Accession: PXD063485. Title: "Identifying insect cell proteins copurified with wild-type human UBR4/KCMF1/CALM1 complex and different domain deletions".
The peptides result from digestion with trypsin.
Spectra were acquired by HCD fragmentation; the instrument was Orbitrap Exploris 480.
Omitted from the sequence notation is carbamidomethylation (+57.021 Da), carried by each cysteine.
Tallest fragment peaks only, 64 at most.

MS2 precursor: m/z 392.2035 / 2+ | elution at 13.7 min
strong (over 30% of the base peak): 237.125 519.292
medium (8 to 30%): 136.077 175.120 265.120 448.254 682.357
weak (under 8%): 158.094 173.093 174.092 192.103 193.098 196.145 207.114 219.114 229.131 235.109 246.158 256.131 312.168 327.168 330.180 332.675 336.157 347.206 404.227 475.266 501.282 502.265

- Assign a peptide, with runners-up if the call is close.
  TYATTAR
How sure: 0.99

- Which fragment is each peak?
  136.077: imm(Y)
158.094: y1-NH3
173.093: internal AT
175.120: y1
207.114: internal YA-CO
229.131: y2-NH3
235.109: internal YA
237.125: a2
246.158: y2
265.120: b2
330.180: y3-NH3
332.675: y6-H2O(2+)
336.157: b3
347.206: y3
448.254: y4
501.282: y5-H2O
502.265: y5-NH3
519.292: y5
682.357: y6

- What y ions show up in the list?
  y1, y2, y3, y4, y5 and y6.

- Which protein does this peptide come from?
  Perilipin-4-like isoform X1 (LOC113502218, A0A7E5WFK9), residues 160 to 166.

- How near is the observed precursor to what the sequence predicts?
  Calculation gives m/z 392.2034, hence an error of +0.2 ppm.